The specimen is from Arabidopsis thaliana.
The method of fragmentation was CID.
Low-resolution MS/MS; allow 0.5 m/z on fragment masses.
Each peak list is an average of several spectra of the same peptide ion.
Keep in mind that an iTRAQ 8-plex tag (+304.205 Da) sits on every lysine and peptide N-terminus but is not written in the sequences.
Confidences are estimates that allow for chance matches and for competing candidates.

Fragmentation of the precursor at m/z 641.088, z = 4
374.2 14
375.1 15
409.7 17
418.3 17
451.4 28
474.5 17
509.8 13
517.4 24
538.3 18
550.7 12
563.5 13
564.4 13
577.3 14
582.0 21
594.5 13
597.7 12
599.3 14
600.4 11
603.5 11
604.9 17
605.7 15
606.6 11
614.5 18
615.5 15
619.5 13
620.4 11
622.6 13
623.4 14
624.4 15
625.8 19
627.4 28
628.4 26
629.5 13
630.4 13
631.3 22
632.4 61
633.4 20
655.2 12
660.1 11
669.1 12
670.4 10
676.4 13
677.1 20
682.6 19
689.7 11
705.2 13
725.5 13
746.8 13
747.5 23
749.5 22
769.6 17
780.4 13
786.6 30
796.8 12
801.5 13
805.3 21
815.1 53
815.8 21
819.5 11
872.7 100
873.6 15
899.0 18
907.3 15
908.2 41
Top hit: LVTEADGYQPHLIAPEQGYR, 90%
Molecular formula: C108[13C]7H177N30[15N]O35
Calculated monoisotopic mass: 2560.3229 Da
Share of listed intensity explained: 28%
Bonds covered: 7 of 19
Protein match: Phragmoplastin DRP1A (DRP1A, P42697)
Organism: Arabidopsis thaliana
Residues whose order the peaks leave open: T3-E4, D6-G7, Q9-A14, P15-R20
Identified fragments: 418.3 -> b1, 517.4 -> b2, 705.2 -> y12++, 747.5 -> b4, 749.5 -> y6, 786.6 -> y13++, 815.1 -> y14++ or b12++, 872.7 -> y15++, 907.3 -> b14++, 908.2 -> y16++